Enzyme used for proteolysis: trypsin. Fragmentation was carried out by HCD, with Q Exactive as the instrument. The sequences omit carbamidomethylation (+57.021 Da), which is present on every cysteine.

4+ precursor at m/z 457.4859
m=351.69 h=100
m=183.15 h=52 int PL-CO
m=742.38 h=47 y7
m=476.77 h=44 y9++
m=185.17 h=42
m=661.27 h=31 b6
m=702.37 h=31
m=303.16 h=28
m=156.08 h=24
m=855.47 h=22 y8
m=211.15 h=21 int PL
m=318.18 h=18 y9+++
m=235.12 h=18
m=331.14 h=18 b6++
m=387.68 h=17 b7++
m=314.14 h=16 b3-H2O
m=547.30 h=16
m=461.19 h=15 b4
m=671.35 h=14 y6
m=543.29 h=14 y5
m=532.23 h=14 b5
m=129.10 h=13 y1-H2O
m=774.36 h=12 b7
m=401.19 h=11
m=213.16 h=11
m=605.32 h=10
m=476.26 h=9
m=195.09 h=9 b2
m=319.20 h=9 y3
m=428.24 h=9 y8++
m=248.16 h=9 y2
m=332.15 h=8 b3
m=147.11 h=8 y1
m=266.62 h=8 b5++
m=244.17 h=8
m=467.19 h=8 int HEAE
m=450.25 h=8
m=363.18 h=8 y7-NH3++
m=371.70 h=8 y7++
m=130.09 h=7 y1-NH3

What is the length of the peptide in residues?
Its length is 17 residues.

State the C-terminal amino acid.
K, that is, lysine.

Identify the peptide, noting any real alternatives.
GHHEAELTPLAQSHATK (0.99)

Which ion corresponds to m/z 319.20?
Peak at m/z 319.20, assigned y3: the last 3 residues (ATK), charge 1+.

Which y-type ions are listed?
y1, y2, y3, y5, y6, y7, y8 and y9.

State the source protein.
Myoglobin (MB, P02189, Sus scrofa), residues 81 to 97 (shared; other genes: 4).

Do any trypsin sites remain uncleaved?
Count: 0.